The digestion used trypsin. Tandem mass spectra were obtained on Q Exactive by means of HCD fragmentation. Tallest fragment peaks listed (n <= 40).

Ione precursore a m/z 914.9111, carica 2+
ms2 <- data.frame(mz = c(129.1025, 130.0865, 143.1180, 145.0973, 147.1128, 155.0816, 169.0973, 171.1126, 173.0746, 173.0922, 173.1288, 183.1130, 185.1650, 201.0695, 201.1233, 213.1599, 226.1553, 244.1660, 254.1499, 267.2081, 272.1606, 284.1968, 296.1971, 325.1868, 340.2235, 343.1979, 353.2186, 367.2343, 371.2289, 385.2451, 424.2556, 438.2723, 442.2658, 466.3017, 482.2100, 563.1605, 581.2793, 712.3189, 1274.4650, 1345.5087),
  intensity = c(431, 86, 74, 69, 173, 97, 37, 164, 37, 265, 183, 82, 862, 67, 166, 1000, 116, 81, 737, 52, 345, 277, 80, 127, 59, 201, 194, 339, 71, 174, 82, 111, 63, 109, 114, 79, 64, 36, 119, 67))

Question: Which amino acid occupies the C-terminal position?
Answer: K = lysine.

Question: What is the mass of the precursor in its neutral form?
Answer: Take the m/z, subtract 1.00728, multiply what remains by 2, and you get 1827.808 Da.

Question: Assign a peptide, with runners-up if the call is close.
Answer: IVATVAPCCSGDMVTCMK
Match confidence: 99%

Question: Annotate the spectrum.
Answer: 213.1599: b2; 185.1650: a2; 254.1499: int VAT-H2O; 129.1025: y1-H2O; 272.1606: int VAT; 367.2343: b4-H2O; 284.1968: b3; 173.0922: int AT; 343.1979: int ATVA; 173.1288: int TV-CO; 385.2451: b4; 147.1128: y1; 201.1233: int TV; 171.1126: int VA; 1274.4650: y12; 482.2100: y4; 466.3017: b5-H2O; 155.0816: int AT-H2O; 130.0865: y1-NH3; 183.1130: int TV-H2O; 563.1605: int PCCSGD; 143.1180: int VA-CO; 371.2289: int VATV; 145.0973: int AT-CO; 1345.5087: y13; 201.0695: int PC; 581.2793: y5; 173.0746: int PC-CO; 169.0973: int AP; 712.3189: y6

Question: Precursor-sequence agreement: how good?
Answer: Calculated m/z 914.9103 implies an error of +0.8 ppm.

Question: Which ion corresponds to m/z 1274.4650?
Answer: Assignment for m/z 1274.4650: y12, i.e. the last 12 residues (PCCSGDMVTCMK), charge 1+.

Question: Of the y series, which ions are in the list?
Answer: y1, y4, y5, y6, y12 and y13.